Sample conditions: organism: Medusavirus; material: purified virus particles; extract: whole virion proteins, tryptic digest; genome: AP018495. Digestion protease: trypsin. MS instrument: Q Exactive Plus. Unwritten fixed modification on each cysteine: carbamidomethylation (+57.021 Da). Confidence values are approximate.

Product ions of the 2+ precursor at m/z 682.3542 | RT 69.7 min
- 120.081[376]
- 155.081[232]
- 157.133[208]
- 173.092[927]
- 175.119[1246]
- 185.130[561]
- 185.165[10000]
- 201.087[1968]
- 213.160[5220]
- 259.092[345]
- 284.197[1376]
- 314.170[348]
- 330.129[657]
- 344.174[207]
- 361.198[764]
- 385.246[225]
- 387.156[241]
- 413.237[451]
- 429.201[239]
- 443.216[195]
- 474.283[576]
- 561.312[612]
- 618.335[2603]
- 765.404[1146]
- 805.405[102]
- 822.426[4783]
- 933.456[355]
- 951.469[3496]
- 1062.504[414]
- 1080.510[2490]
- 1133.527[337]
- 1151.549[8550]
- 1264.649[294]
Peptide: VIAEEGFGSLWR - 99%
Modifications: none
Formula: C63H94N16O18
Calculated mass: 1362.6932 Da
Mass error: +0.5 ppm
Bonds covered: 10 of 11
Measured neutral mass: 1362.694 Da
Residues the ladder does not order: V1-I2
Ions assigned:
175.119,y1+
361.198,y2+
474.283,y3+
561.312,y4+
618.335,y5+
765.404,y6+
822.426,y7+
951.469,y8+
1080.510,y9+
1151.549,y10+
213.160,b2+
284.197,b3+
413.237,b4+
344.174,y2-NH3+
805.405,y7-NH3+
933.456,y8-H2O+
1062.504,y9-H2O+
185.165,a2+
385.246,a4+
157.133,internal IA-CO
173.092,internal AE-CO
185.130,internal IA
201.087,internal AE
259.092,internal EE
314.170,internal IAE
330.129,internal AEE
443.216,internal IAEE
120.081,immonium F